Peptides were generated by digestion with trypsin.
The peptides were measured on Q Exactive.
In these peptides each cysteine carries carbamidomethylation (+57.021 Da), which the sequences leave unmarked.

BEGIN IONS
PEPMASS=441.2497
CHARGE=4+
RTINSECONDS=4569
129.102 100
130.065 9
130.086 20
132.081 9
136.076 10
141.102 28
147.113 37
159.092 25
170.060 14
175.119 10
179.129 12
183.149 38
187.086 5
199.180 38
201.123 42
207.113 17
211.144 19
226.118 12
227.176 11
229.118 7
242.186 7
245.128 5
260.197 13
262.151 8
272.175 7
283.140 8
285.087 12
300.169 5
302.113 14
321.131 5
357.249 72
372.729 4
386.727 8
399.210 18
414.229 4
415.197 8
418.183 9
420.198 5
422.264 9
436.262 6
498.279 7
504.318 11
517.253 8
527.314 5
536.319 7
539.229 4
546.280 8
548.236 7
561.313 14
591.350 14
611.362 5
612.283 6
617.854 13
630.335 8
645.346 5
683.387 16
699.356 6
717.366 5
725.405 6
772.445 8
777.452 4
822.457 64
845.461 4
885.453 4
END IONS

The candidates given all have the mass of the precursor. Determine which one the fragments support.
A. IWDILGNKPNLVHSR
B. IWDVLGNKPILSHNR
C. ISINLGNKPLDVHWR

Which one? A, IWDILGNKPNLVHSR.

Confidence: 0.99
Peak identities:
ion	m/z
imm(W)	159.09
y1	175.12
y2	262.15
a2	272.18
b2	300.17
y3	399.21
b3	415.20
y4	498.28
y10^2	561.31
y5	611.36
y11^2	617.85
y6	725.41
y7	822.46